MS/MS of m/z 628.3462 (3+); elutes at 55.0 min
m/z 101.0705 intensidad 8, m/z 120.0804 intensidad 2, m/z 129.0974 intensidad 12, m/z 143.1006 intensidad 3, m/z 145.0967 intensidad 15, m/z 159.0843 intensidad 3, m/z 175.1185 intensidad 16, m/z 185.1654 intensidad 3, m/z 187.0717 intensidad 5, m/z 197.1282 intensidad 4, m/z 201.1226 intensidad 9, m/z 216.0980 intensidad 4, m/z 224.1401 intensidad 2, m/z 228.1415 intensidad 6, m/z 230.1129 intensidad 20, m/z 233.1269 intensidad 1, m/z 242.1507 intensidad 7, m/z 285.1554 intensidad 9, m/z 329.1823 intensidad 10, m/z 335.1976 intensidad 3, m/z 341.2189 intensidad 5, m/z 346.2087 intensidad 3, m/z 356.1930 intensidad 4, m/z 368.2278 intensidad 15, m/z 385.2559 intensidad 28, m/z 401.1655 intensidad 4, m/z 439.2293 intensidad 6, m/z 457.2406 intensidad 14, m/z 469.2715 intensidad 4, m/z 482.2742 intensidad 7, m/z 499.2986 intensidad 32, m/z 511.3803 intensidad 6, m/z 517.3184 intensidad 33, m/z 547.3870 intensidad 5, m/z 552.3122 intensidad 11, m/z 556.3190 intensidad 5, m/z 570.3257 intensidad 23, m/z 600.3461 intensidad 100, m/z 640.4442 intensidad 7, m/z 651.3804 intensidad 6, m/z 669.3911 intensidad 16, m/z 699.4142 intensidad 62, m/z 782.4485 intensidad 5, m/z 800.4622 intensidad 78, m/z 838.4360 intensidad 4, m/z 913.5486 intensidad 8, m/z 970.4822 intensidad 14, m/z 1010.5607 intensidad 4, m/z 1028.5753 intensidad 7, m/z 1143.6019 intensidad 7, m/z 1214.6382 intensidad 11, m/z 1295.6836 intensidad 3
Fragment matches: 600.35 y_5, 800.46 y_7, 699.41 y_6, 499.30 y_4, 385.26 y_3, 570.33 b_6, 230.11 b_3, 175.12 y_1, 669.39 b_7, 145.10 a_2, 368.23 y_3-NH3, 457.24 b_5, 970.48 b_10, 1214.64 y_11, 552.31 b_6-H2O, 329.18 b_4, 285.16 internal-GVQ, 201.12 internal-TV, 101.07 imm. Q, 913.55 y_8, 242.15 internal-QI, 1143.60 y_10, 1028.58 y_9, 482.27 y_4-NH3, 439.23 b_5-H2O, 651.38 b_7-H2O, 782.45 y_7-H2O, 341.22 internal-VQI, 187.07 internal-AD, 356.19 internal-AGVQ, 838.44 b_9-NH3, 401.17 internal-VADD, 216.10 internal-TN, 1010.56 y_9-H2O, 1295.68 y_12-H2O
ID: TAGVQIVADDLTVTNPLR
Estimated confidence: 0.99
Modified residues: none | Elemental formula: C81H139N23O28 | Matched intensity: 85% | Backbone bonds with an ion: 14 of 17 | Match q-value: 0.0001 | Order taken from the database: T1-G3, P16-L17

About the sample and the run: The proteins underwent trypsin digestion.